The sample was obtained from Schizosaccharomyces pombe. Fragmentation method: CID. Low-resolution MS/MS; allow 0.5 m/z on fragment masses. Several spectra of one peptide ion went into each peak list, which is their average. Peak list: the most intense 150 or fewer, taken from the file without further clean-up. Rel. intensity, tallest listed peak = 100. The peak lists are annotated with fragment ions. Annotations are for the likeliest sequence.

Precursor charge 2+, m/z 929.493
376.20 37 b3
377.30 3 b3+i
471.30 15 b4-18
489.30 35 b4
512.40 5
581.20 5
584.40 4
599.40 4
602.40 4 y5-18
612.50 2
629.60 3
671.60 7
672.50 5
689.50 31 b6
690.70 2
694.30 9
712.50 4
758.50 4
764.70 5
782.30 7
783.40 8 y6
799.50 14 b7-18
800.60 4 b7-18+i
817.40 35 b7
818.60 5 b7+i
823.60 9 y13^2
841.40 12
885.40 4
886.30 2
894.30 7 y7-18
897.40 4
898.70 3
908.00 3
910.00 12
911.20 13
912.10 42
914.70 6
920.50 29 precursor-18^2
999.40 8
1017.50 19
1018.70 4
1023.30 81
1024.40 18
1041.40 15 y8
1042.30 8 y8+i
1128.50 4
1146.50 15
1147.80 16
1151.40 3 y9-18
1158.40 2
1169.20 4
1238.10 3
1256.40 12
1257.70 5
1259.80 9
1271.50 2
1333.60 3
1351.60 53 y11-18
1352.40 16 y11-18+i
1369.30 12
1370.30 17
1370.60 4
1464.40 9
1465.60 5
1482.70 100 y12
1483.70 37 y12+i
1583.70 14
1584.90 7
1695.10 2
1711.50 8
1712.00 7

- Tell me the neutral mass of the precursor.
  M = (m/z − 1.00728) × 2 = 1856.971 Da.

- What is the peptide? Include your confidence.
  VIYLSLQEEYCTLKR
Estimated confidence: 98%
Alternatives: none